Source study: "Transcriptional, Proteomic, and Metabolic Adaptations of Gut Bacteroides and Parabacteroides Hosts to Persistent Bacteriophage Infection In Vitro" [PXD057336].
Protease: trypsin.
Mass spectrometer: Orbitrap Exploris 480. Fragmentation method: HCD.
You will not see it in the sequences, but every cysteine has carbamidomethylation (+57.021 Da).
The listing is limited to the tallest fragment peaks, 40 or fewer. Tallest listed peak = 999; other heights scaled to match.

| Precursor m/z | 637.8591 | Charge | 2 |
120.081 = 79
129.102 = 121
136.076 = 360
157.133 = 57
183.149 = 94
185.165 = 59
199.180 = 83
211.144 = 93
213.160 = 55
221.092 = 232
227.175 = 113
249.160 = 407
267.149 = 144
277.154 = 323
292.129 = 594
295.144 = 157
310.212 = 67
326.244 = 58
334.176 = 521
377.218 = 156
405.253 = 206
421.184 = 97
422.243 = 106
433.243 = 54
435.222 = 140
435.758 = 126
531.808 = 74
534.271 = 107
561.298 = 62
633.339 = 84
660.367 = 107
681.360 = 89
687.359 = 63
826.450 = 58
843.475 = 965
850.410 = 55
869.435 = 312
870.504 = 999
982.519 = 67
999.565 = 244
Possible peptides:
#1 YGAIPIVGDLTR: near certain, 99%
PTMs: none
Elemental formula: C58H95N15O17
Monoisotopic mass: 1273.7030 Da
Precursor mass error: +0.5 ppm
Share of listed intensity explained: 33%
Cleavages seen: 5 of 11
Neutral mass: 1273.704 Da
Residues whose order the peaks leave open: Y1-G2, P5-I6, G8-R12
Ion assignments:
| m/z | ion |
|---|---|
| 561.298 | y5 |
| 660.367 | y6 |
| 870.504 | y8 |
| 435.758 | y8++ |
| 221.092 | b2 |
| 292.129 | b3 |
| 310.212 | internal PIV |
| 136.076 | imm(Y) |
Looks chimeric with: YLGVPLVLCNK, charge 2, m/z 638.36; its peaks: b2 277.154, b3 334.176, y3 421.184, b4 433.243, y4 534.271, y5 633.339, y7 843.475, y9 999.565